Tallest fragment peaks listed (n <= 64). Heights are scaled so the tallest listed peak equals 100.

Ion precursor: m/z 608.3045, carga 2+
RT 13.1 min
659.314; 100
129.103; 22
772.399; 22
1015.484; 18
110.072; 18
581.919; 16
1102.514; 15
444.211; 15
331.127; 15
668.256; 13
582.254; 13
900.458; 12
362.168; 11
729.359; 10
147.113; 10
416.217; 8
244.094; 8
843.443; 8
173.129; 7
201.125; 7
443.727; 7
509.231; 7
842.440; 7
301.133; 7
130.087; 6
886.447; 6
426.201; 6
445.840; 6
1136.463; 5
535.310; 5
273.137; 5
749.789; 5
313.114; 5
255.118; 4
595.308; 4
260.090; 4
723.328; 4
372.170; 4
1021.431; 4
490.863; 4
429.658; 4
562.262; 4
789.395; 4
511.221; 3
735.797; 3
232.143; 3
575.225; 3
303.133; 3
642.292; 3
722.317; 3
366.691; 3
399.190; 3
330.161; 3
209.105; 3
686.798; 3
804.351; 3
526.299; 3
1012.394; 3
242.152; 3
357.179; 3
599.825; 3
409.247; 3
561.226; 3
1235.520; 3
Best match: ISDGALPSNEGR
ID confidence: confident, 99%
PTMs: none | Chemical formula: C49H82N16O20 | Theoretical neutral mass: 1214.5891 Da | Protein: Alanine--tRNA ligase (alaS, A0A1M6ID53) | Position in protein: 284-295 | Neutral mass: 1214.594 Da
Peak identities:
659.314; 100 "y6"
129.103; 22 "unknown"
772.399; 22 "y7"
1015.484; 18 "y10"
110.072; 18 "unknown"
581.919; 16 "unknown"
1102.514; 15 "y11"
444.211; 15 "b5"
331.127; 15 "int. SNE"
668.256; 13 "unknown"
582.254; 13 "unknown"
900.458; 12 "y9"
362.168; 11 "unknown"
729.359; 10 "unknown"
147.113; 10 "unknown"
416.217; 8 "a5"
244.094; 8 "int. NE"
843.443; 8 "y8"
173.129; 7 "a2"
201.125; 7 "b2"
443.727; 7 "unknown"
509.231; 7 "unknown"
842.440; 7 "unknown"
301.133; 7 "unknown"
130.087; 6 "unknown"
886.447; 6 "unknown"
426.201; 6 "b5-18"
445.840; 6 "unknown"
1136.463; 5 "unknown"
535.310; 5 "unknown"
273.137; 5 "unknown"
749.789; 5 "unknown"
313.114; 5 "int. SNE-18"
255.118; 4 "unknown"
595.308; 4 "unknown"
260.090; 4 "int. SDG"
723.328; 4 "unknown"
372.170; 4 "unknown"
1021.431; 4 "unknown"
490.863; 4 "unknown"
429.658; 4 "unknown"
562.262; 4 "y5"
789.395; 4 "unknown"
511.221; 3 "unknown"
735.797; 3 "unknown"
232.143; 3 "y2"
575.225; 3 "unknown"
303.133; 3 "unknown"
642.292; 3 "y6-17"
722.317; 3 "unknown"
366.691; 3 "unknown"
399.190; 3 "unknown"
330.161; 3 "y6(2+)"
209.105; 3 "unknown"
686.798; 3 "unknown"
804.351; 3 "unknown"
526.299; 3 "unknown"
1012.394; 3 "unknown"
242.152; 3 "int. GAL"
357.179; 3 "int. DGAL"
599.825; 3 "unknown"
409.247; 3 "unknown"
561.226; 3 "unknown"
1235.520; 3 "unknown"

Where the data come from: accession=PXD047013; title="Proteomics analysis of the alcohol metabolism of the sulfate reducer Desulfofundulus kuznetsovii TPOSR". Species of origin: Desulfofundulus sp. TPOSR. Conditions of this sample: strain: TPOSR (DSM 110707); genome: GCF_011393055.1; material: cells; time: mid-exponential phase. Enzyme: trypsin. Which instrument and fragmentation? Orbitrap Exploris 480 and HCD.